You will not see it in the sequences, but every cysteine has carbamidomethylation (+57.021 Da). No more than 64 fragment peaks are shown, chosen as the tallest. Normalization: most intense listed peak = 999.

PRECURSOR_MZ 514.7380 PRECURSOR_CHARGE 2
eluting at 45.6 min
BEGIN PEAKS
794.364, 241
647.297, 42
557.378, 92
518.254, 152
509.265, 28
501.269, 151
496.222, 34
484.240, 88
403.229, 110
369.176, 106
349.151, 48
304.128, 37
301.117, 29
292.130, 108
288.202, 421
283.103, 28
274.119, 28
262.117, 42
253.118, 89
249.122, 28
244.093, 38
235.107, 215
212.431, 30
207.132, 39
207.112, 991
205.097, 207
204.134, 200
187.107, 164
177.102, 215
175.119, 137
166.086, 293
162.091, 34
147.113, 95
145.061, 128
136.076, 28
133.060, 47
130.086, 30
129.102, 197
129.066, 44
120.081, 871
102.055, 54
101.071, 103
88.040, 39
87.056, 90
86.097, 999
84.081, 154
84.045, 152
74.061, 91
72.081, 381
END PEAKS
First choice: SFFEN[+0.9840]DLR [confident, 99%]
Molecular formula: C46H65N11O16
Calculated mass: 1027.4611 Da
Precursor mass error: +0.4 ppm
Bonds covered: 6 of 7
Protein: Phenylalanine--tRNA ligase alpha subunit (pheS, P67037)
Residues: 314-321
Measured neutral mass: 1027.461 Da
Residues the ladder does not order: S1-F2
Assignments:
BEGIN PEAKS
794.364, 241 (y6)
647.297, 42 (y5)
557.378, 92 (unknown)
518.254, 152 (y4)
509.265, 28 (unknown)
501.269, 151 (unknown)
496.222, 34 (unknown)
484.240, 88 (unknown)
403.229, 110 (y3)
369.176, 106 (unknown)
349.151, 48 (unknown)
304.128, 37 (unknown)
301.117, 29 (unknown)
292.130, 108 (unknown)
288.202, 421 (y2)
283.103, 28 (unknown)
274.119, 28 (unknown)
262.117, 42 (unknown)
253.118, 89 (unknown)
249.122, 28 (unknown)
244.093, 38 (unknown)
235.107, 215 (b2)
212.431, 30 (unknown)
207.132, 39 (unknown)
207.112, 991 (a2)
205.097, 207 (unknown)
204.134, 200 (unknown)
187.107, 164 (unknown)
177.102, 215 (unknown)
175.119, 137 (y1)
166.086, 293 (unknown)
162.091, 34 (unknown)
147.113, 95 (unknown)
145.061, 128 (unknown)
136.076, 28 (unknown)
133.060, 47 (unknown)
130.086, 30 (unknown)
129.102, 197 (unknown)
129.066, 44 (unknown)
120.081, 871 (imm F)
102.055, 54 (imm E)
101.071, 103 (unknown)
88.040, 39 (imm D)
87.056, 90 (unknown)
86.097, 999 (imm L/I)
84.081, 154 (unknown)
84.045, 152 (imm E-H2O)
74.061, 91 (unknown)
72.081, 381 (unknown)
END PEAKS

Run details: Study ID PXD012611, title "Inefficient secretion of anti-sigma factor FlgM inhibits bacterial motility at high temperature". In terms of species, the sample is from Escherichia coli. Sample details: run type: fraction series; material: cells; pool: peptides of all growth temperatures (37°C and 42°C); extract: high pH reversed-phase peptide fraction. The protease here was trypsin. Instrument = Q Exactive.